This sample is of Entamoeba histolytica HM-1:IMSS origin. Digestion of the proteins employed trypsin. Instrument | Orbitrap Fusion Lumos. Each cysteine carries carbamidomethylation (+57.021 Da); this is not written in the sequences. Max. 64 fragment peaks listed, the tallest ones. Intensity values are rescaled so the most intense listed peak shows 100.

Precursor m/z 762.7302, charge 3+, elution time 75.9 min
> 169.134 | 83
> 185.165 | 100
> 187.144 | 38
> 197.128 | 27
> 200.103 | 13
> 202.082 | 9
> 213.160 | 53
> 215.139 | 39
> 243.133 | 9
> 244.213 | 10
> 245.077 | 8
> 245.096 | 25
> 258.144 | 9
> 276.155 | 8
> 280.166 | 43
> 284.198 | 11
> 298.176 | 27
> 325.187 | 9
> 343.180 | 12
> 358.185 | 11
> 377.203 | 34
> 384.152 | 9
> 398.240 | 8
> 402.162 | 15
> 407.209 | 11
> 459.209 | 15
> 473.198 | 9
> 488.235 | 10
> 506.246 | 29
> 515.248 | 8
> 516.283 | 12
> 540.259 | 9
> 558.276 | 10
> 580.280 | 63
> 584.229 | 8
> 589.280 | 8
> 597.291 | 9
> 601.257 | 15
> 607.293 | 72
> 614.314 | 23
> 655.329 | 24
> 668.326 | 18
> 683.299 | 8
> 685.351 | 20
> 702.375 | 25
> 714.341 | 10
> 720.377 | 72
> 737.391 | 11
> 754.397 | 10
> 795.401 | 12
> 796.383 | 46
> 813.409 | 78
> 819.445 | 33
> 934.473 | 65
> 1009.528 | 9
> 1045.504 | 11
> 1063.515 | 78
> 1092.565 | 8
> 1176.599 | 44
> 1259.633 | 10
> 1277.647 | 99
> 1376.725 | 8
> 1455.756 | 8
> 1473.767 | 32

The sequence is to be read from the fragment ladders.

The precursor's neutral mass is 2285.169 Da, given m/z 762.7302 and charge 3+.

The y-ion series, read from the C-terminus, with a start of 19.018 (water plus a proton):
y2 276.155: +257.137 = a gap that could be E + K, or R + T
y3 377.203: +101.048 = T
y4 506.246: +129.043 = E
y5 607.293: +101.047 = T
y6 720.377: +113.084 = L/I
y7 819.445: +99.068 = V
y8 934.473: +115.028 = D
y9 1063.515: +129.042 = E
y10 1176.599: +113.084 = L/I
y11 1277.647: +101.048 = T
y12 1376.725: +99.078 = V
y13 1473.767: +97.042 = P
From the end of the y ladder to the whole peptide (MH+): 812.41 = a gap that this step does not resolve

b series read N-terminus first; origin at a proton (1.007):
b2 213.160: +212.153 = a gap that could be L/I + V
b3 284.198: +71.038 = A
b4 398.240: +114.042 = N
b6 614.314: +216.074 = a gap that could be D + T, or E + S
b7 685.351: +71.037 = A
b8 813.409: +128.058 = Q
b10 1009.528: +196.119 = a gap that could be P + V

These singly charged ions give only part of the sequence: {212.153}AN{216.074}AQPVTLEDVLTET{257.137}. Any L could be I.

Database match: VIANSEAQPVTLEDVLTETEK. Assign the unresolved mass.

VI accounts for the 212.153 gap (calc. 212.152).
SE accounts for the 216.074 gap (calc. 216.075).
EK accounts for the 257.137 gap (calc. 257.138).
Calculated mass 2285.164 Da; observed 2285.169 Da.

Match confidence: 99%
Identified fragments:
276.155	y2
377.203	y3
506.246	y4
607.293	y5
720.377	y6
819.445	y7
934.473	y8
1063.515	y9
1176.599	y10
1277.647	y11
1376.725	y12
1473.767	y13
737.391	y13++
213.160	b2
284.198	b3
398.240	b4
614.314	b6
685.351	b7
813.409	b8
1009.528	b10
258.144	y2-H2O
488.235	y4-H2O
589.280	y5-H2O
1045.504	y9-H2O
1259.633	y11-H2O
1455.756	y13-H2O
597.291	b6-NH3
668.326	b7-NH3
795.401	b8-H2O
796.383	b8-NH3
1092.565	b11-H2O
185.165	a2
169.134	internal-PV-CO
187.144	internal-TL-CO
197.128	internal-PV
200.103	internal-AQ
202.082	internal-NS
215.139	internal-TL
243.133	internal-LE
245.077	internal-ED
280.166	internal-PVT-H2O
298.176	internal-PVT
325.187	internal-QPV
402.162	internal-ANSE
459.209	internal-TLED
655.329	internal-PVTLED